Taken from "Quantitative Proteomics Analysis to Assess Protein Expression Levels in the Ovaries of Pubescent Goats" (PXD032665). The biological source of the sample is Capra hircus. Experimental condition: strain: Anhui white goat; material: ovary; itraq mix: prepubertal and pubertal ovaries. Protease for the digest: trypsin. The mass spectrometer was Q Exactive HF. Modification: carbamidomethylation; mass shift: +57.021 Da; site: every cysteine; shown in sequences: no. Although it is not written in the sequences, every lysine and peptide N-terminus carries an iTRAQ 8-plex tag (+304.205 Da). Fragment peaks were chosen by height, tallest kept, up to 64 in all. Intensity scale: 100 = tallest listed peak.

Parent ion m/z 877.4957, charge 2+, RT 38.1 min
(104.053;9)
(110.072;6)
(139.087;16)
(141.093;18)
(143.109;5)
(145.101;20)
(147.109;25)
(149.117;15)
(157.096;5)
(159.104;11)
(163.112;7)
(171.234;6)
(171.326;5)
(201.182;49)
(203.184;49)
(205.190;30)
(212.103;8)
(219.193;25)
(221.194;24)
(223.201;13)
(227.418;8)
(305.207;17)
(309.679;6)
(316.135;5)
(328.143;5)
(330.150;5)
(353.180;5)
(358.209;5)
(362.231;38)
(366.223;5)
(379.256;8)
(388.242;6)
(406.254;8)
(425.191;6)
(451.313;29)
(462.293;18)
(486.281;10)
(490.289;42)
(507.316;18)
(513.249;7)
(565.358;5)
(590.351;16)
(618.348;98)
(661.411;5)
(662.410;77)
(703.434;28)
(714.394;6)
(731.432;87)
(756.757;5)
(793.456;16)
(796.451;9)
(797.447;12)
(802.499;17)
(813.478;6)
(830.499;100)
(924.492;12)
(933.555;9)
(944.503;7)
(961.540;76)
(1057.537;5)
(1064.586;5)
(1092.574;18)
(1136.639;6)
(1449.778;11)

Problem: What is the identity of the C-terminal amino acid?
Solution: K, lysine.

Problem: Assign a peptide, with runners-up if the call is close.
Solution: GQQLVMMPNK
Assignment confidence: 99%

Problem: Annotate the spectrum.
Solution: 104.053 = M immonium, 212.103 = PN internal, 362.231 = b1, 451.313 = y1, 462.293 = a2, 490.289 = b2, 565.358 = y2, 590.351 = a3, 618.348 = b3, 662.410 = y3, 703.434 = a4, 731.432 = b4, 793.456 = y4, 802.499 = a5, 813.478 = b5-NH3, 830.499 = b5, 924.492 = y5, 944.503 = b6-NH3, 961.540 = b6, 1064.586 = a7, 1092.574 = b7, 1136.639 = y7

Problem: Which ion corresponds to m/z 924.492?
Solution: At m/z 924.492: y5, corresponding to the last 5 residues (MMPNK), charge 1+.

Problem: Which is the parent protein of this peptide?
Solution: G1 to S phase transition 1 (GSPT1, A0A452DZN0), residues 468 to 477; it is shared, with other genes numbering 5.

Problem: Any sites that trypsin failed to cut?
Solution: None present.

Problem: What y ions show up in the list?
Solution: y1, y2, y3, y4, y5 and y7.